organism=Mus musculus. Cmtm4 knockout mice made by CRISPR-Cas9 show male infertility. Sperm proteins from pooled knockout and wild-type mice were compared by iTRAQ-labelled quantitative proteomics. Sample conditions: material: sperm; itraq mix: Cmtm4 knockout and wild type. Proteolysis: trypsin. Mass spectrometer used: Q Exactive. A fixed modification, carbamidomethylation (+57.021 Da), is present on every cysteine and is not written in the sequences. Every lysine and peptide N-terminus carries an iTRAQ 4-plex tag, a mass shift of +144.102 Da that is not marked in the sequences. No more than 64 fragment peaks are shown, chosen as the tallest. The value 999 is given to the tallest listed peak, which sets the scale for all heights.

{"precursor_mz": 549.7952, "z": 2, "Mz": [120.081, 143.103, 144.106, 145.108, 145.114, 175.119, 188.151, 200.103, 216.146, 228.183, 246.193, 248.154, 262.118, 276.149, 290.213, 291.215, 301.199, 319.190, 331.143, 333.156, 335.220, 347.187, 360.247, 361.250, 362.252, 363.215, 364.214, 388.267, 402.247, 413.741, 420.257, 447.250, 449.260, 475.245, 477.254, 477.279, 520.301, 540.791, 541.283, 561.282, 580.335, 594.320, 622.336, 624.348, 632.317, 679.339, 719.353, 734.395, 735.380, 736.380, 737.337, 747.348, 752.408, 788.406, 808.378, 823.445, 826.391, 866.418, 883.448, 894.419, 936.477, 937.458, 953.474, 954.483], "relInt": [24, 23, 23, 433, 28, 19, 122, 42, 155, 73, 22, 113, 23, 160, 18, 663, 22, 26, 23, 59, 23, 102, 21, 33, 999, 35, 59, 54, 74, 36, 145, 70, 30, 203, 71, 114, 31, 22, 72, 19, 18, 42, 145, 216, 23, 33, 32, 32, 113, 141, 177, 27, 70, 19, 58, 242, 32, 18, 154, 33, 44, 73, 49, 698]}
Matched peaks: 291.215 (y(1)), 362.252 (y(2)), 477.279 (y(3)), 624.348 (y(4)), 752.408 (y(5)), 823.445 (y(6)), 276.149 (b(1)), 347.187 (b(2)), 475.245 (b(3)), 737.337 (b(5)), 808.378 (b(6)), 734.395 (y(5)-H2O), 735.380 (y(5)-NH3), 248.154 (a(1)), 319.190 (a(2)), 447.250 (a(3)), 540.791 (p-H2O++), 541.283 (p-NH3++), 200.103 (int(AQ)), 120.081 (Imm-F), 145.108 (cleaved tag)
Sequence: MAQFDAK (0.99)
Modifications: only the fixed ones | Molecular formula: C43[13C]6H79N11[15N]2O13S | Theoretical neutral mass: 1097.5783 Da | Backbone bonds with an ion: 6 of 6 | Source protein: Elongation factor 1-gamma (Eef1g, Q9D8N0) | Position in protein: 213-219 | Observed mass: 1097.576 Da